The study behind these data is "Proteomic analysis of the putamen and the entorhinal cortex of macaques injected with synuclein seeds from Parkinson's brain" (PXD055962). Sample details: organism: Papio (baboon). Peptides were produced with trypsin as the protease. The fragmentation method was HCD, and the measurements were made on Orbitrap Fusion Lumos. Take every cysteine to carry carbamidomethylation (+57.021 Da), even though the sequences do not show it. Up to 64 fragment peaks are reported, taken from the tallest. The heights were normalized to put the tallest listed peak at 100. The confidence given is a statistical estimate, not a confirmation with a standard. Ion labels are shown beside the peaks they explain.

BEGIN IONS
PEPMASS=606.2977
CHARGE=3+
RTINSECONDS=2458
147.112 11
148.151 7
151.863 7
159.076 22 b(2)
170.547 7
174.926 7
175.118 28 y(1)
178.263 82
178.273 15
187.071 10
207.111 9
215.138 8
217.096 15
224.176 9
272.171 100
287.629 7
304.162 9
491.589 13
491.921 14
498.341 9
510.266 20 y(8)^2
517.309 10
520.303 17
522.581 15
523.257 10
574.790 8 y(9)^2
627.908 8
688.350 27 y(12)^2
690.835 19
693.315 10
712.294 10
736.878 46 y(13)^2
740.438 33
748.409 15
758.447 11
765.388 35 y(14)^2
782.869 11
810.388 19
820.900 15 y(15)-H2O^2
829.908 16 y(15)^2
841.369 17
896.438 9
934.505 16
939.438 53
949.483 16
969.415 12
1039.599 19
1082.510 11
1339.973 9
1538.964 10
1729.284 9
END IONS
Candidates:
- SAEGPGGLEPGLEEYRR (90%)
Molecular formula: C77H121N23O28
Theoretical neutral mass: 1815.8751 Da
Precursor mass error: -2.1 ppm
Precursor neutral mass: 1815.871 Da
Residues whose order the peaks leave open: S1-A2, G6-L8, P10-R16